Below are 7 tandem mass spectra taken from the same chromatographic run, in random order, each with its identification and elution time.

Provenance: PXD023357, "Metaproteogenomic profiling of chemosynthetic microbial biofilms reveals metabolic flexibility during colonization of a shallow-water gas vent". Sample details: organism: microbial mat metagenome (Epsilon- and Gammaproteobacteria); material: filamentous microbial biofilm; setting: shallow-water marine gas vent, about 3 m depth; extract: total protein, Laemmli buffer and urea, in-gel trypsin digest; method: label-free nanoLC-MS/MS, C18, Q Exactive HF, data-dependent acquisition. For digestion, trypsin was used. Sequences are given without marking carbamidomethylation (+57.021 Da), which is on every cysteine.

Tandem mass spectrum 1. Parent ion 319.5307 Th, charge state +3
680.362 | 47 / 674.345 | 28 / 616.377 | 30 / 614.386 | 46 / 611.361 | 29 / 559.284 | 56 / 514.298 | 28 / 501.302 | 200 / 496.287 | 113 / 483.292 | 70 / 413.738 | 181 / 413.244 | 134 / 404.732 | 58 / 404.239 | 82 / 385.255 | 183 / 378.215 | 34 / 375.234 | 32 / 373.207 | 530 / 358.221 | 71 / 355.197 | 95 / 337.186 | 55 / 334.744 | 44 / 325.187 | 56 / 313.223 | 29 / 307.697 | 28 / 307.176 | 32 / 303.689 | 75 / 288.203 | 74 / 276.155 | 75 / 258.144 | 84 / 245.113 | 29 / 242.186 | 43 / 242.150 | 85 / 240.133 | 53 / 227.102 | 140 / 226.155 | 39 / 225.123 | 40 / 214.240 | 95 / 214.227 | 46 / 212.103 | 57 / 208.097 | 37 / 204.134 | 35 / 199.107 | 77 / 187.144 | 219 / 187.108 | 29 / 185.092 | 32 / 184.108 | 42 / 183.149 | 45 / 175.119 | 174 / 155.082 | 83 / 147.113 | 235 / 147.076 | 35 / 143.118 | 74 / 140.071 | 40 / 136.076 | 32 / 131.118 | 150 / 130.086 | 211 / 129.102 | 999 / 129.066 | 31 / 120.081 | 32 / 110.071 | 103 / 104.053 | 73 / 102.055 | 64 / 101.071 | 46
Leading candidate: LQTLKPEK
Certainty: near certain, 99%
Labelled peaks:
680.362 | 47 <none> / 674.345 | 28 <none> / 616.377 | 30 <none> / 614.386 | 46 <y5> / 611.361 | 29 <none> / 559.284 | 56 <none> / 514.298 | 28 <none> / 501.302 | 200 <y4> / 496.287 | 113 <none> / 483.292 | 70 <y4-H2O> / 413.738 | 181 <y7-NH3++> / 413.244 | 134 <y7-H2O++> / 404.732 | 58 <none> / 404.239 | 82 <none> / 385.255 | 183 <none> / 378.215 | 34 <none> / 375.234 | 32 <none> / 373.207 | 530 <y3> / 358.221 | 71 <y6++> / 355.197 | 95 <y3-H2O> / 337.186 | 55 <none> / 334.744 | 44 <none> / 325.187 | 56 <b3-H2O> / 313.223 | 29 <none> / 307.697 | 28 <y5++> / 307.176 | 32 <none> / 303.689 | 75 <none> / 288.203 | 74 <none> / 276.155 | 75 <y2> / 258.144 | 84 <y2-H2O> / 245.113 | 29 <none> / 242.186 | 43 <none> / 242.150 | 85 <b2> / 240.133 | 53 <none> / 227.102 | 140 <none> / 226.155 | 39 <none> / 225.123 | 40 <b2-NH3> / 214.240 | 95 <none> / 214.227 | 46 <none> / 212.103 | 57 <none> / 208.097 | 37 <none> / 204.134 | 35 <none> / 199.107 | 77 <none> / 187.144 | 219 <none> / 187.108 | 29 <y3++> / 185.092 | 32 <none> / 184.108 | 42 <none> / 183.149 | 45 <none> / 175.119 | 174 <none> / 155.082 | 83 <none> / 147.113 | 235 <y1> / 147.076 | 35 <none> / 143.118 | 74 <none> / 140.071 | 40 <none> / 136.076 | 32 <none> / 131.118 | 150 <none> / 130.086 | 211 <y1-NH3> / 129.102 | 999 <y1-H2O> / 129.066 | 31 <none> / 120.081 | 32 <none> / 110.071 | 103 <none> / 104.053 | 73 <none> / 102.055 | 64 <immonium E> / 101.071 | 46 <immonium Q>
tR = 38.2 min

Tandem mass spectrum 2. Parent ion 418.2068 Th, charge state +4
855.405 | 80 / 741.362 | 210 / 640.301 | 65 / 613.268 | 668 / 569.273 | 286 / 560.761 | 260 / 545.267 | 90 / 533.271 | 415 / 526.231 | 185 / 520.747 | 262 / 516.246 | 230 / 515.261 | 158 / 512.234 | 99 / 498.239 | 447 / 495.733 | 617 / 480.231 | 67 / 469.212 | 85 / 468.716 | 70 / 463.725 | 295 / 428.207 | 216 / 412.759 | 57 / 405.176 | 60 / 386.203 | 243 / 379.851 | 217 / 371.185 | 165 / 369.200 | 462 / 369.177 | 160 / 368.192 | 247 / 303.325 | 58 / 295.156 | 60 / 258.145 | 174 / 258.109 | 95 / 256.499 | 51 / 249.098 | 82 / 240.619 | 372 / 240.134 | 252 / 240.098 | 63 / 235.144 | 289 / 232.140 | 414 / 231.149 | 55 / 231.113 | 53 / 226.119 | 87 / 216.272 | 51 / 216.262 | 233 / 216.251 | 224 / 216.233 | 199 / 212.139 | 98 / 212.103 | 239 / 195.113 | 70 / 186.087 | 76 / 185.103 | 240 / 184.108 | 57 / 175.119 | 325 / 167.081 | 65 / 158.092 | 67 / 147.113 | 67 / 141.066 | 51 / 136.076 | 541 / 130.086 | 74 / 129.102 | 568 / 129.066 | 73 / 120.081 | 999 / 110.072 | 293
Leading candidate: KEQFPNANKDEHGR
Certainty: near certain, 99%
Labelled peaks:
855.405 | 80 <y7> / 741.362 | 210 <y6> / 640.301 | 65 <int. PNANKD> / 613.268 | 668 <y5> / 569.273 | 286 <y10++> / 560.761 | 260 <y10-NH3++> / 545.267 | 90 <none> / 533.271 | 415 <b4> / 526.231 | 185 <none> / 520.747 | 262 <y9++> / 516.246 | 230 <b4-NH3> / 515.261 | 158 <b4-H2O> / 512.234 | 99 <y9-NH3++> / 498.239 | 447 <y4> / 495.733 | 617 <none> / 480.231 | 67 <b12+++> / 469.212 | 85 <none> / 468.716 | 70 <none> / 463.725 | 295 <y8++> / 428.207 | 216 <y7++> / 412.759 | 57 <none> / 405.176 | 60 <int. EQF> / 386.203 | 243 <b3> / 379.851 | 217 <y10+++> / 371.185 | 165 <y6++> / 369.200 | 462 <y3> / 369.177 | 160 <b3-NH3> / 368.192 | 247 <b3-H2O> / 303.325 | 58 <none> / 295.156 | 60 <none> / 258.145 | 174 <b2> / 258.109 | 95 <int. EQ> / 256.499 | 51 <none> / 249.098 | 82 <none> / 240.619 | 372 <y4-H2O++> / 240.134 | 252 <b2-H2O> / 240.098 | 63 <int. EQ-H2O> / 235.144 | 289 <none> / 232.140 | 414 <y2> / 231.149 | 55 <none> / 231.113 | 53 <none> / 226.119 | 87 <none> / 216.272 | 51 <none> / 216.262 | 233 <none> / 216.251 | 224 <none> / 216.233 | 199 <none> / 212.139 | 98 <none> / 212.103 | 239 <int. PN> / 195.113 | 70 <none> / 186.087 | 76 <int. NA> / 185.103 | 240 <y3++> / 184.108 | 57 <int. PN-CO> / 175.119 | 325 <y1> / 167.081 | 65 <none> / 158.092 | 67 <y1-NH3> / 147.113 | 67 <none> / 141.066 | 51 <none> / 136.076 | 541 <none> / 130.086 | 74 <none> / 129.102 | 568 <none> / 129.066 | 73 <none> / 120.081 | 999 <immonium F> / 110.072 | 293 <immonium H>
tR = 29.3 min

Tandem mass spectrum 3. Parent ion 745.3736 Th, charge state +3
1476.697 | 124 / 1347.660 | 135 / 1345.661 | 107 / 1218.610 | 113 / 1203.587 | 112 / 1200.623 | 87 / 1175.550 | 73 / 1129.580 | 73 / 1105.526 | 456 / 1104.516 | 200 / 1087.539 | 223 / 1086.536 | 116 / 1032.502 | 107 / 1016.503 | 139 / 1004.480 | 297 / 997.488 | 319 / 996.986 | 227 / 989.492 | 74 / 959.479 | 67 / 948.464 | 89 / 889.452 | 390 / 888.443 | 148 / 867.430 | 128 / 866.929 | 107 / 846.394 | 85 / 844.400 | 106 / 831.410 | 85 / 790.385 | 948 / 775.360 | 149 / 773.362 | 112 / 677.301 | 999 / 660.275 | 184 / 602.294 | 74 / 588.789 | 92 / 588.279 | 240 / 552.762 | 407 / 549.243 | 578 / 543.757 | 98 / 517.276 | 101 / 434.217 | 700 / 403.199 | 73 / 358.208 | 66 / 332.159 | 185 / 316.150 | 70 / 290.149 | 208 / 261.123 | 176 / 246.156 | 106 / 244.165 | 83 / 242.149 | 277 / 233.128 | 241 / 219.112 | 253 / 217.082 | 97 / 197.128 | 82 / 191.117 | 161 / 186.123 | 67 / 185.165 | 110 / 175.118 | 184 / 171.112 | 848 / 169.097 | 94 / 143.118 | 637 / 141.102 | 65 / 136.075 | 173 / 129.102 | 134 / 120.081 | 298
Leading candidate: AVAPYAGKEEMTDVLDVQAAR
Certainty: near certain, 99%
Labelled peaks:
1476.697 | 124 <y13> / 1347.660 | 135 <y12> / 1345.661 | 107 <none> / 1218.610 | 113 <y11> / 1203.587 | 112 <none> / 1200.623 | 87 <none> / 1175.550 | 73 <none> / 1129.580 | 73 <none> / 1105.526 | 456 <none> / 1104.516 | 200 <none> / 1087.539 | 223 <none> / 1086.536 | 116 <none> / 1032.502 | 107 <y19++> / 1016.503 | 139 <b10> / 1004.480 | 297 <none> / 997.488 | 319 <y18++ iso1> / 996.986 | 227 <y18++> / 989.492 | 74 <none> / 959.479 | 67 <none> / 948.464 | 89 <y17++> / 889.452 | 390 <none> / 888.443 | 148 <none> / 867.430 | 128 <y16++ iso1> / 866.929 | 107 <y16++> / 846.394 | 85 <none> / 844.400 | 106 <none> / 831.410 | 85 <y15++> / 790.385 | 948 <none> / 775.360 | 149 <none> / 773.362 | 112 <none> / 677.301 | 999 <none> / 660.275 | 184 <none> / 602.294 | 74 <none> / 588.789 | 92 <none> / 588.279 | 240 <none> / 552.762 | 407 <none> / 549.243 | 578 <none> / 543.757 | 98 <none> / 517.276 | 101 <int. PYAGK> / 434.217 | 700 <none> / 403.199 | 73 <int. APYA> / 358.208 | 66 <none> / 332.159 | 185 <int. APY> / 316.150 | 70 <int. TDV> / 290.149 | 208 <none> / 261.123 | 176 <none> / 246.156 | 106 <y2> / 244.165 | 83 <none> / 242.149 | 277 <b3> / 233.128 | 241 <none> / 219.112 | 253 <none> / 217.082 | 97 <none> / 197.128 | 82 <none> / 191.117 | 161 <none> / 186.123 | 67 <none> / 185.165 | 110 <none> / 175.118 | 184 <y1> / 171.112 | 848 <b2> / 169.097 | 94 <none> / 143.118 | 637 <a2> / 141.102 | 65 <none> / 136.075 | 173 <immonium Y> / 129.102 | 134 <none> / 120.081 | 298 <none>
tR = 126.6 min

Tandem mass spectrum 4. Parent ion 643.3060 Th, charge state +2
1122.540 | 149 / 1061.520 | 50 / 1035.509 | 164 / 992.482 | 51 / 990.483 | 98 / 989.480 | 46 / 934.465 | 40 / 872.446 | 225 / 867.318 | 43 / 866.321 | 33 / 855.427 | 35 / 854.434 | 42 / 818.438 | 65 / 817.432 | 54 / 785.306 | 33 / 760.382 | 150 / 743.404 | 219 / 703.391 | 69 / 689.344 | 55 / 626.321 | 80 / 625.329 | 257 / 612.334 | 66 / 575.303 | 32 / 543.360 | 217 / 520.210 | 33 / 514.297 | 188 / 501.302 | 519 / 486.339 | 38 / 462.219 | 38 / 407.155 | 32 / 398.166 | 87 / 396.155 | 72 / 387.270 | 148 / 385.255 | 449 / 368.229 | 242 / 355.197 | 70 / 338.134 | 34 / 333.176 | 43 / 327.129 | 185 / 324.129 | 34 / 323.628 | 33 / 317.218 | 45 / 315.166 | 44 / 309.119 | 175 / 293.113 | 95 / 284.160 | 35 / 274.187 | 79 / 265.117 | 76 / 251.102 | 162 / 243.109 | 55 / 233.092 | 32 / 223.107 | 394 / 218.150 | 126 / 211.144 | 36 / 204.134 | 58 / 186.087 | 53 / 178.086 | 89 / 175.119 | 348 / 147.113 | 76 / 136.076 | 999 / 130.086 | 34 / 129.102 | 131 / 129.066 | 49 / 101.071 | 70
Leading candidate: YSYENQPAVSK
Certainty: near certain, 99%
Labelled peaks:
1122.540 | 149 <y10> / 1061.520 | 50 <none> / 1035.509 | 164 <y9> / 992.482 | 51 <none> / 990.483 | 98 <none> / 989.480 | 46 <none> / 934.465 | 40 <none> / 872.446 | 225 <y8> / 867.318 | 43 <none> / 866.321 | 33 <none> / 855.427 | 35 <y8-NH3> / 854.434 | 42 <y8-H2O> / 818.438 | 65 <none> / 817.432 | 54 <none> / 785.306 | 33 <b6> / 760.382 | 150 <none> / 743.404 | 219 <y7> / 703.391 | 69 <none> / 689.344 | 55 <none> / 626.321 | 80 <none> / 625.329 | 257 <none> / 612.334 | 66 <y6-NH3> / 575.303 | 32 <none> / 543.360 | 217 <none> / 520.210 | 33 <none> / 514.297 | 188 <none> / 501.302 | 519 <y5> / 486.339 | 38 <none> / 462.219 | 38 <none> / 407.155 | 32 <int. YEN> / 398.166 | 87 <none> / 396.155 | 72 <b3-H2O> / 387.270 | 148 <none> / 385.255 | 449 <none> / 368.229 | 242 <none> / 355.197 | 70 <int. PAVS> / 338.134 | 34 <none> / 333.176 | 43 <none> / 327.129 | 185 <none> / 324.129 | 34 <none> / 323.628 | 33 <none> / 317.218 | 45 <none> / 315.166 | 44 <none> / 309.119 | 175 <none> / 293.113 | 95 <int. YE> / 284.160 | 35 <none> / 274.187 | 79 <none> / 265.117 | 76 <int. YE-CO> / 251.102 | 162 <b2> / 243.109 | 55 <int. NQ> / 233.092 | 32 <b2-H2O> / 223.107 | 394 <a2> / 218.150 | 126 <none> / 211.144 | 36 <none> / 204.134 | 58 <none> / 186.087 | 53 <none> / 178.086 | 89 <none> / 175.119 | 348 <none> / 147.113 | 76 <y1> / 136.076 | 999 <immonium Y> / 130.086 | 34 <y1-NH3> / 129.102 | 131 <y1-H2O> / 129.066 | 49 <none> / 101.071 | 70 <immonium Q>
tR = 48.5 min

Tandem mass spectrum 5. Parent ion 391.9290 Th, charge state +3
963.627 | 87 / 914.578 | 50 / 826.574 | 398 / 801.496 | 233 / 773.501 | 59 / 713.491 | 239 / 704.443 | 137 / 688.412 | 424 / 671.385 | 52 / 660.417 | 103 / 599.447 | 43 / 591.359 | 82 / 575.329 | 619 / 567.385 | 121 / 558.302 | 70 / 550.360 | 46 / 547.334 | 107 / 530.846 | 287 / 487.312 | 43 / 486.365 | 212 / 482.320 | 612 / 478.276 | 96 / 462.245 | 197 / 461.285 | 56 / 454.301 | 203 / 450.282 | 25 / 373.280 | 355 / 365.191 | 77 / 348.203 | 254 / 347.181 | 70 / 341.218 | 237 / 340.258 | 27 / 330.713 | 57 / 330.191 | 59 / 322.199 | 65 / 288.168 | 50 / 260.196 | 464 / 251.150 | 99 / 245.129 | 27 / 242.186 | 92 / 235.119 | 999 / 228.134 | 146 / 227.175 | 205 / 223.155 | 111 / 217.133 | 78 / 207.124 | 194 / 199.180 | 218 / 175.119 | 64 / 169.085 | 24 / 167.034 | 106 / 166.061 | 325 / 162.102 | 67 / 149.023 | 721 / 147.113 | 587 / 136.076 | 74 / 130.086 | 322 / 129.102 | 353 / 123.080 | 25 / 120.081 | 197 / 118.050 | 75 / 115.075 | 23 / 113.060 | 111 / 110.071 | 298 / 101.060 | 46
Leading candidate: IPHINILLLK
Certainty: near certain, 99%
Labelled peaks:
963.627 | 87 <y8> / 914.578 | 50 <b8> / 826.574 | 398 <y7> / 801.496 | 233 <b7> / 773.501 | 59 <a7> / 713.491 | 239 <y6> / 704.443 | 137 <none> / 688.412 | 424 <b6> / 671.385 | 52 <b6-NH3> / 660.417 | 103 <a6> / 599.447 | 43 <y5> / 591.359 | 82 <none> / 575.329 | 619 <b5> / 567.385 | 121 <none> / 558.302 | 70 <b5-NH3> / 550.360 | 46 <none> / 547.334 | 107 <a5> / 530.846 | 287 <y9++> / 487.312 | 43 <none> / 486.365 | 212 <y4> / 482.320 | 612 <y8++> / 478.276 | 96 <int. HINI> / 462.245 | 197 <int. PHIN> / 461.285 | 56 <b4> / 454.301 | 203 <int. INIL> / 450.282 | 25 <none> / 373.280 | 355 <y3> / 365.191 | 77 <int. HIN> / 348.203 | 254 <b3> / 347.181 | 70 <none> / 341.218 | 237 <int. INI> / 340.258 | 27 <int. ILL> / 330.713 | 57 <none> / 330.191 | 59 <b3-H2O> / 322.199 | 65 <none> / 288.168 | 50 <b5++> / 260.196 | 464 <y2> / 251.150 | 99 <int. HI> / 245.129 | 27 <none> / 242.186 | 92 <y2-H2O> / 235.119 | 999 <int. PH> / 228.134 | 146 <int. IN> / 227.175 | 205 <int. IL> / 223.155 | 111 <int. HI-CO> / 217.133 | 78 <none> / 207.124 | 194 <int. PH-CO> / 199.180 | 218 <int. IL-CO> / 175.119 | 64 <none> / 169.085 | 24 <none> / 167.034 | 106 <none> / 166.061 | 325 <none> / 162.102 | 67 <none> / 149.023 | 721 <none> / 147.113 | 587 <y1> / 136.076 | 74 <none> / 130.086 | 322 <y1-NH3> / 129.102 | 353 <y1-H2O> / 123.080 | 25 <none> / 120.081 | 197 <none> / 118.050 | 75 <none> / 115.075 | 23 <none> / 113.060 | 111 <none> / 110.071 | 298 <immonium H> / 101.060 | 46 <none>
tR = 134.4 min

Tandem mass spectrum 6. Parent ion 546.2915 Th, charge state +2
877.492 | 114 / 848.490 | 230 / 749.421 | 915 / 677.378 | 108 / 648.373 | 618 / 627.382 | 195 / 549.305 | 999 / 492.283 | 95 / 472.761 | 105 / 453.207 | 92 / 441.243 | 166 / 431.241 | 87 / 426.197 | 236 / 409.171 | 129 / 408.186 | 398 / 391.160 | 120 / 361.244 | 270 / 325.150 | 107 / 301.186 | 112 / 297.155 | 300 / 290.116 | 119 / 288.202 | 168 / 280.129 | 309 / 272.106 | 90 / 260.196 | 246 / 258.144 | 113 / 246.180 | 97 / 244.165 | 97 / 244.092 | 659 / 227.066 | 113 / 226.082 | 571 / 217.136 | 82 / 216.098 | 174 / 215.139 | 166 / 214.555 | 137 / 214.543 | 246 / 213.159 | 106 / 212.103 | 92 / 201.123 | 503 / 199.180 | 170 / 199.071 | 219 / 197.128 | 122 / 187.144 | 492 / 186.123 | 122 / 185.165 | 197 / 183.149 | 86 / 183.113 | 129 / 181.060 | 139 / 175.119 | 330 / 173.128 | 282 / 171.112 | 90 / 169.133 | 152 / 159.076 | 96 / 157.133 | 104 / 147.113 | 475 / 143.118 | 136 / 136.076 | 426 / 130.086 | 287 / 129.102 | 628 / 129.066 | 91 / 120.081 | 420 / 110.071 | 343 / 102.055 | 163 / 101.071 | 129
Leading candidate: ENVTVGMTLK
Certainty: near certain, 99%
Labelled peaks:
877.492 | 114 <none> / 848.490 | 230 <y8> / 749.421 | 915 <y7> / 677.378 | 108 <none> / 648.373 | 618 <y6> / 627.382 | 195 <none> / 549.305 | 999 <y5> / 492.283 | 95 <y4> / 472.761 | 105 <y9-H2O++> / 453.207 | 92 <none> / 441.243 | 166 <none> / 431.241 | 87 <none> / 426.197 | 236 <b4-H2O> / 409.171 | 129 <none> / 408.186 | 398 <none> / 391.160 | 120 <none> / 361.244 | 270 <y3> / 325.150 | 107 <b3-H2O> / 301.186 | 112 <none> / 297.155 | 300 <none> / 290.116 | 119 <int. GMT> / 288.202 | 168 <none> / 280.129 | 309 <none> / 272.106 | 90 <int. GMT-H2O> / 260.196 | 246 <y2> / 258.144 | 113 <int. TVG> / 246.180 | 97 <none> / 244.165 | 97 <none> / 244.092 | 659 <b2> / 227.066 | 113 <b2-NH3> / 226.082 | 571 <b2-H2O> / 217.136 | 82 <none> / 216.098 | 174 <a2> / 215.139 | 166 <int. TL> / 214.555 | 137 <none> / 214.543 | 246 <none> / 213.159 | 106 <none> / 212.103 | 92 <none> / 201.123 | 503 <int. VT> / 199.180 | 170 <none> / 199.071 | 219 <none> / 197.128 | 122 <int. TL-H2O> / 187.144 | 492 <int. TL-CO> / 186.123 | 122 <none> / 185.165 | 197 <none> / 183.149 | 86 <none> / 183.113 | 129 <int. VT-H2O> / 181.060 | 139 <none> / 175.119 | 330 <none> / 173.128 | 282 <int. VT-CO> / 171.112 | 90 <none> / 169.133 | 152 <none> / 159.076 | 96 <none> / 157.133 | 104 <none> / 147.113 | 475 <y1> / 143.118 | 136 <none> / 136.076 | 426 <none> / 130.086 | 287 <y1-NH3> / 129.102 | 628 <y1-H2O> / 129.066 | 91 <none> / 120.081 | 420 <none> / 110.071 | 343 <none> / 102.055 | 163 <a1> / 101.071 | 129 <none>
tR = 77.7 min

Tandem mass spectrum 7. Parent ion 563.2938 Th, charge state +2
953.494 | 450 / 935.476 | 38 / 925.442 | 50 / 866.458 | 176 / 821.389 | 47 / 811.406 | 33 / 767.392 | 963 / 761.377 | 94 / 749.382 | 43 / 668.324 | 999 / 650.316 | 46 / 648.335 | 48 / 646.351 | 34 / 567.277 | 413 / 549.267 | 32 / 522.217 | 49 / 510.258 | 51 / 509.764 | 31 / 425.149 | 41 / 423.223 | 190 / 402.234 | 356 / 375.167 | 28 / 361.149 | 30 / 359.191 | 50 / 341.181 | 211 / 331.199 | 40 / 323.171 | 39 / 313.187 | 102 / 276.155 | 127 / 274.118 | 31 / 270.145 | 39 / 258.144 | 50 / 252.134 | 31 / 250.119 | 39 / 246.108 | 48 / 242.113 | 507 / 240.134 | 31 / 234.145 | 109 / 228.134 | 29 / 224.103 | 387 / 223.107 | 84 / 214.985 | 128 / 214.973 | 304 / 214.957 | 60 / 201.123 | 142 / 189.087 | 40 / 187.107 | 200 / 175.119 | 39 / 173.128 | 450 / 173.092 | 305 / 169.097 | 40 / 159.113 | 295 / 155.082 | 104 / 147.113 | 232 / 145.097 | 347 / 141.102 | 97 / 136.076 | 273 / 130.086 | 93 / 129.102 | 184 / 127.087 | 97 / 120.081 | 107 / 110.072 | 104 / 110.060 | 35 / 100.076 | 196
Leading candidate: ATSVVTGSFEK
Certainty: near certain, 99%
Labelled peaks:
953.494 | 450 <y9> / 935.476 | 38 <y9-H2O> / 925.442 | 50 <none> / 866.458 | 176 <y8> / 821.389 | 47 <none> / 811.406 | 33 <none> / 767.392 | 963 <y7> / 761.377 | 94 <none> / 749.382 | 43 <y7-H2O> / 668.324 | 999 <y6> / 650.316 | 46 <y6-H2O> / 648.335 | 48 <none> / 646.351 | 34 <none> / 567.277 | 413 <y5> / 549.267 | 32 <y5-H2O> / 522.217 | 49 <none> / 510.258 | 51 <y4> / 509.764 | 31 <none> / 425.149 | 41 <none> / 423.223 | 190 <y3> / 402.234 | 356 <none> / 375.167 | 28 <none> / 361.149 | 30 <none> / 359.191 | 50 <b4> / 341.181 | 211 <b4-H2O> / 331.199 | 40 <a4> / 323.171 | 39 <none> / 313.187 | 102 <none> / 276.155 | 127 <y2> / 274.118 | 31 <none> / 270.145 | 39 <none> / 258.144 | 50 <y2-H2O> / 252.134 | 31 <none> / 250.119 | 39 <none> / 246.108 | 48 <int. TGS> / 242.113 | 507 <b3-H2O> / 240.134 | 31 <none> / 234.145 | 109 <none> / 228.134 | 29 <none> / 224.103 | 387 <none> / 223.107 | 84 <none> / 214.985 | 128 <none> / 214.973 | 304 <none> / 214.957 | 60 <none> / 201.123 | 142 <none> / 189.087 | 40 <int. TS> / 187.107 | 200 <int. SV> / 175.119 | 39 <none> / 173.128 | 450 <none> / 173.092 | 305 <b2> / 169.097 | 40 <int. SV-H2O> / 159.113 | 295 <int. SV-CO> / 155.082 | 104 <b2-H2O> / 147.113 | 232 <y1> / 145.097 | 347 <a2> / 141.102 | 97 <none> / 136.076 | 273 <none> / 130.086 | 93 <y1-NH3> / 129.102 | 184 <y1-H2O> / 127.087 | 97 <none> / 120.081 | 107 <immonium F> / 110.072 | 104 <none> / 110.060 | 35 <none> / 100.076 | 196 <none>
Another precursor seems to contribute: SLNYM[Oxidation]VPASK (2+), giving 201.12 [b2], 234.15 [y2], 402.23 [y4], 648.34 [y6], 811.41 [y7], 821.39 [b7], 925.44 [y8]
tR = 59.0 min